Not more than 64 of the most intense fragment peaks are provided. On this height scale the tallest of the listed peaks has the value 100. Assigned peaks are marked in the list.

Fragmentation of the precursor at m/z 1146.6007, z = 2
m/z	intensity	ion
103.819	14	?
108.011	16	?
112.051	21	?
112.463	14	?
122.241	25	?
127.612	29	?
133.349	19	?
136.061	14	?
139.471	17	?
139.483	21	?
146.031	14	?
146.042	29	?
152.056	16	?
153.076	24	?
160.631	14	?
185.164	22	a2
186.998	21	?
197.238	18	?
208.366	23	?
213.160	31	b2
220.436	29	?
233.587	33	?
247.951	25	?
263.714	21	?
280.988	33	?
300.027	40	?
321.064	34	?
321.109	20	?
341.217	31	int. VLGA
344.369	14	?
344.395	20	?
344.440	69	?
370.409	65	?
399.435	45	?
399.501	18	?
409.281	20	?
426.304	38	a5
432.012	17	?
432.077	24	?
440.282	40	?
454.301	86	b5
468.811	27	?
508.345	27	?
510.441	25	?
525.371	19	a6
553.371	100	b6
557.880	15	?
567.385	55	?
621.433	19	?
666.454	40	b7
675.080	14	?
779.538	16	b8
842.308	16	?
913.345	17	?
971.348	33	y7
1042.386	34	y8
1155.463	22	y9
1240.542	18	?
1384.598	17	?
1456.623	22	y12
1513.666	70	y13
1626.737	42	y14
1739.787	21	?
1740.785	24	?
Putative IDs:
  LVLGAVILGSTLLAGC(+305.07)SSNAK (30%)

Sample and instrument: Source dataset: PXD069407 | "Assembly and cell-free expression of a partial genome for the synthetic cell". A multicistronic plasmid carrying several genes relevant to a synthetic cell, forming a partial minimal genome, was expressed in the recombinant PURE cell-free system. The digestion used trypsin. MS/MS acquired on Q Exactive.